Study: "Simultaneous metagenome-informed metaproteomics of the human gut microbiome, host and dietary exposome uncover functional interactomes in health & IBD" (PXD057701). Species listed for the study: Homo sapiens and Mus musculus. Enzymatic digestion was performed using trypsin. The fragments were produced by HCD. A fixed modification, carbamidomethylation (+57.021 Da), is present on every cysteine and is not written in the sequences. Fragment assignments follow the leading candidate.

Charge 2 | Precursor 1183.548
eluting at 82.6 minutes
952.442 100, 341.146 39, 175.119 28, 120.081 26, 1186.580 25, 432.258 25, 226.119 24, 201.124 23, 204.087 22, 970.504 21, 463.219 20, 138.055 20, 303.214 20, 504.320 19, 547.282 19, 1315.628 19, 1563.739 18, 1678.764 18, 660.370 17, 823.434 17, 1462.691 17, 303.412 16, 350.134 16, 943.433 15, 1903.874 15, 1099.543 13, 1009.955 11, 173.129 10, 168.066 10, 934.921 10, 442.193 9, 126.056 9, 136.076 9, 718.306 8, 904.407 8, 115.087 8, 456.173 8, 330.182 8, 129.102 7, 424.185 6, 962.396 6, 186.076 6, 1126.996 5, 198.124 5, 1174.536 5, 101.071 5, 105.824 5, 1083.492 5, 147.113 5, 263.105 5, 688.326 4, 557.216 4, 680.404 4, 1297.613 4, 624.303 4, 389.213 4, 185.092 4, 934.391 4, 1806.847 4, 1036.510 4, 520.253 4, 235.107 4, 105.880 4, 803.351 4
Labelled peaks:
101.071: immonium Q
120.081: immonium F
136.076: immonium Y
173.129: a2
175.119: y1
198.124: PQ-CO internal
201.124: b2
226.119: PQ internal
235.107: SF internal
263.105: FD internal
303.214: y2
330.182: b3-H2O
341.146: DPQ internal
350.134: SFD internal
432.258: y3
442.193: PQDT internal
456.173: DPQD internal
463.219: b4
547.282: y4
660.370: y5
688.326: b6
718.306: PQDTFE internal
803.351: b7
823.434: y6
904.407: b8
943.433: y15-H2O²⁺
952.442: y15²⁺
970.504: y7
1009.955: y16²⁺
1083.492: y17²⁺
1099.543: y8
1126.996: y18²⁺
1174.536: prec-H2O²⁺
1186.580: y9
1297.613: y10-H2O
1315.628: y10
1462.691: y11
1563.739: y12
1678.764: y13
1903.874: y15
Suggested sequence: ISFDPQDTFESEFYLDEKR
Estimated confidence: high
Modifications: none
Backbone bonds with an ion: 17 of 18
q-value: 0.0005
Order taken from the database: P5-Q6